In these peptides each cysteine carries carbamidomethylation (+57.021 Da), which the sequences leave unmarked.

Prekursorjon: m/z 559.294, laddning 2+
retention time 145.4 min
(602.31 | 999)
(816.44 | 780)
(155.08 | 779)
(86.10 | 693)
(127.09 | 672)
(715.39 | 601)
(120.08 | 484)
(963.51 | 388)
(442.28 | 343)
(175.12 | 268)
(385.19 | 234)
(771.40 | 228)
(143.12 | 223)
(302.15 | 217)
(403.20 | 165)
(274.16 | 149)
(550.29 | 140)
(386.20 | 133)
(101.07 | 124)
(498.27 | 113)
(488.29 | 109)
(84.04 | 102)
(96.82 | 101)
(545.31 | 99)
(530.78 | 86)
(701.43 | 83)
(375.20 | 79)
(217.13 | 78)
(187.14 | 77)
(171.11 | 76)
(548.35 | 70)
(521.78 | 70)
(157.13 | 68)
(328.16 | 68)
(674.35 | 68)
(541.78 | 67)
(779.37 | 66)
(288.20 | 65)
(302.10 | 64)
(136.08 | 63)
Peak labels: 86.10 immonium L/I, 120.08 immonium F, 127.09 a2, 155.08 b2, 175.12 y1, 274.16 a3, 288.20 y2, 302.15 b3, 375.20 a4, 385.19 b4-H2O, 403.20 b4, 442.28 y4, 498.27 b5-H2O, 521.78 y9-H2O++, 530.78 y9++, 550.29 prec-H2O++, 602.31 y5, 715.39 y6, 816.44 y7, 963.51 y8
Ranking:
* GPFTICGPLR (prob. 0.99)
PTMs: only the fixed ones
Elemental formula: C50H80N14O13S
Intensity explained: 79%
Bond coverage: 8 of 9
Observed mass: 1116.573 Da
Termini: one end was not made by the enzyme

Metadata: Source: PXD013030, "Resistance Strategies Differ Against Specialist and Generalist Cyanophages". Conditions of this sample: organism: Synechococcus; treatment: uninfected. For digestion, trypsin was used. Data were collected with HCD fragmentation on Q Exactive.